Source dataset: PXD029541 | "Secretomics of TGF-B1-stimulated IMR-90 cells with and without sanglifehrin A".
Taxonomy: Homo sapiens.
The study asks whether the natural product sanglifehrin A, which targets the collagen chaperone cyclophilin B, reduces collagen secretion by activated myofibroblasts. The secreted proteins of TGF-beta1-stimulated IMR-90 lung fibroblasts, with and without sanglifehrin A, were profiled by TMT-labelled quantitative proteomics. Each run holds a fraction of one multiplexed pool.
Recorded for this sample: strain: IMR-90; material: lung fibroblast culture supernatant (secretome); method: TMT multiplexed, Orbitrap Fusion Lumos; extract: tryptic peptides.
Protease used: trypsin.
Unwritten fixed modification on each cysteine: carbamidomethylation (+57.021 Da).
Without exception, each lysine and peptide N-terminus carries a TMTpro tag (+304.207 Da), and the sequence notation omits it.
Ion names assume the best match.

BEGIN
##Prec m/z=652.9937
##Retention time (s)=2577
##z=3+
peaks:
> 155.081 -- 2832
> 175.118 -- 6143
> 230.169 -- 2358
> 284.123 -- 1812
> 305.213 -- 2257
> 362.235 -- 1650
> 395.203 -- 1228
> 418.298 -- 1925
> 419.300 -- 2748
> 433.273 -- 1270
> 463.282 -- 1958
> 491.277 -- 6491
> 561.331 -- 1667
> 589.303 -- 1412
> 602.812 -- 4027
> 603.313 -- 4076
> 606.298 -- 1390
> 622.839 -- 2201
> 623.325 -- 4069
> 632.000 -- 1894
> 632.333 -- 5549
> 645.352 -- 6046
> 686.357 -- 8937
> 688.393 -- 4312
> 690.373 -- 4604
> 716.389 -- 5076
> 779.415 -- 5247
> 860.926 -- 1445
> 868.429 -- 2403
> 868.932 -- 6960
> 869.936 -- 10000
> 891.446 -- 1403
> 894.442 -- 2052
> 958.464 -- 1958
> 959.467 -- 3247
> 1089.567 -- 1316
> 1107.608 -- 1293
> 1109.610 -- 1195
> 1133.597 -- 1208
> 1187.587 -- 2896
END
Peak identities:
y1 175.118
y6 589.303
y7 686.357
y10 958.464
b1 362.235
b2 491.277
b4 645.352
b5 716.389
a2 463.282
a5 688.393
internal-EPG 284.123
tag ion 305.213
First choice: GEPGAPGENGTPGQTGAR
Assignment confidence: 0.90
Share of listed intensity explained: 37% | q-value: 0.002 | Source protein: Collagen alpha-2(I) chain (COL1A2, P08123) | Residues: 199-216 | Observed mass: 1955.959 Da | Order taken from the database: P3-G4, P6-E8, N9-T11, G13-A17